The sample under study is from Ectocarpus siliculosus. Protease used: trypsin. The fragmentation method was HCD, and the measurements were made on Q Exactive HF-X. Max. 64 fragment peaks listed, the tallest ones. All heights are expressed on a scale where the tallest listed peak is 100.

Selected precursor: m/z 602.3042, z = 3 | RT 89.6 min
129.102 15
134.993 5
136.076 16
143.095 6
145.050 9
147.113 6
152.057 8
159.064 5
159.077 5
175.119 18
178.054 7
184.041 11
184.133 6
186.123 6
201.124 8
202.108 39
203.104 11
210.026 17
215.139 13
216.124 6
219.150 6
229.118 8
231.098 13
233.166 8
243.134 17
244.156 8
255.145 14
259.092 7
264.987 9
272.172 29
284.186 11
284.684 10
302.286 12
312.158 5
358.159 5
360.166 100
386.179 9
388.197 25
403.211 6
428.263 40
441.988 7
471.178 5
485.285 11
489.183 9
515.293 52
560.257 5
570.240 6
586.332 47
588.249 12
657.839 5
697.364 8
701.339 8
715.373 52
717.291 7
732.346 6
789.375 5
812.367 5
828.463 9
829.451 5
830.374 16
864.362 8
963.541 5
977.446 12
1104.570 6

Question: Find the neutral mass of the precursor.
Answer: That works out to 1803.891 Da: (m/z − 1.00728) × 3.

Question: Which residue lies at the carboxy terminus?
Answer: Arginine (R)

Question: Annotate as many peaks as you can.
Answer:
715.373 y7
515.293 y5
586.332 y6
428.263 y4
272.172 y2
175.119 y1
243.134 int. IE
830.374 b7
255.145 y2-NH3
231.098 b2
215.139 int. IE-CO
588.249 b5
977.446 b8
203.104 a2
828.463 y8
489.183 b4
201.124 int. EV-CO
697.364 y7-H2O
701.339 b6
229.118 int. EV
259.092 int. EE
186.123 y3^2+
570.240 b5-H2O
1104.570 y10
471.178 b4-H2O
159.077 int. AS
812.367 b7-H2O
358.159 int. EEV
560.257 a5

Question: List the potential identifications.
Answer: TEEEVIEFLEASGVPR, probability 0.99

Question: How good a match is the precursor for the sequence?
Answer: With a calculated m/z of 602.3036, the error comes to +0.9 ppm.

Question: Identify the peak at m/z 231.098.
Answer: Assignment for m/z 231.098: b2, i.e. the first 2 residues (TE), charge 1+.

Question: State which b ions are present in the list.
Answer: b2, b4, b5, b6, b7 and b8.

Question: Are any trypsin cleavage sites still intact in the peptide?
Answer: No, none.